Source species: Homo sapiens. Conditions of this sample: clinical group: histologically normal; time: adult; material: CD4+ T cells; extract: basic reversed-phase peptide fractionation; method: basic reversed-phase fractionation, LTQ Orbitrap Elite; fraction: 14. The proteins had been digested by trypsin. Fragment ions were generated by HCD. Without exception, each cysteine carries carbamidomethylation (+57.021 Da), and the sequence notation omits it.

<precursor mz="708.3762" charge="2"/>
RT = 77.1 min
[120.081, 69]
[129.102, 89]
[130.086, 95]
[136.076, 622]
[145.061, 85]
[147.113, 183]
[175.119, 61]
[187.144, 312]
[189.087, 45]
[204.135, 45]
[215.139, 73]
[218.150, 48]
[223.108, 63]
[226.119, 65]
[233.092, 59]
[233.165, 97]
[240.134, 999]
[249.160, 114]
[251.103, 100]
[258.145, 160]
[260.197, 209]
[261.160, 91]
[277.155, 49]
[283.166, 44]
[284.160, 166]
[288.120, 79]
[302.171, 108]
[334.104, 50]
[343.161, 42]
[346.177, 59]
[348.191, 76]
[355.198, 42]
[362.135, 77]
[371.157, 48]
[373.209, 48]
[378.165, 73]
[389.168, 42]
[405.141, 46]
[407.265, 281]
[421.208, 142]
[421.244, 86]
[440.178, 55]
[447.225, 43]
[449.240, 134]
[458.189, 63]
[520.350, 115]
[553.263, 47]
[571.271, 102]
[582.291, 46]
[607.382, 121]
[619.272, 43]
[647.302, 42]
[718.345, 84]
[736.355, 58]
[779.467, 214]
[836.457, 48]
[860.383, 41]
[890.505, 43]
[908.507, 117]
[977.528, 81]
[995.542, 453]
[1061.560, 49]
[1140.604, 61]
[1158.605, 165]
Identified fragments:
  147.113 y1
  260.197 y2
  407.265 y3
  520.350 y4
  607.382 y5
  779.467 y7
  908.507 y8
  995.542 y9
  1158.605 y10
  145.061 b1
  258.145 b2
  421.208 b3
  129.102 y1-H2O
  130.086 y1-NH3
  890.505 y8-H2O
  977.528 y9-H2O
  1140.604 y10-H2O
  240.134 b2-H2O
  619.272 b5-H2O
  189.087 int. TS
  223.108 int. YS-CO
  233.092 int. YS-H2O
  233.165 int. LF-CO
  249.160 int. LY-CO
  251.103 int. YS
  261.160 int. LF
  277.155 int. LY
  284.160 int. TSL-H2O
  288.120 int. SEA
  302.171 int. TSL
  348.191 int. SLF
  373.209 int. ATSL
  389.168 int. SEAT
  449.240 int. TSLF
  120.081 imm F
  136.076 imm Y
Possible peptides:
1) [+43.0058]-TLYSEATSLFIK: 99%
Modified residues: carbamylation on the N-terminus
Calculated monoisotopic mass: 1414.7344 Da
Precursor error: +2.4 ppm
Bonds covered: 10 of 11
Source protein: Acyl-coenzyme A thioesterase THEM4 (THEM4, Q5T1C6)
Protein positions: 221-232
Taxon: Homo sapiens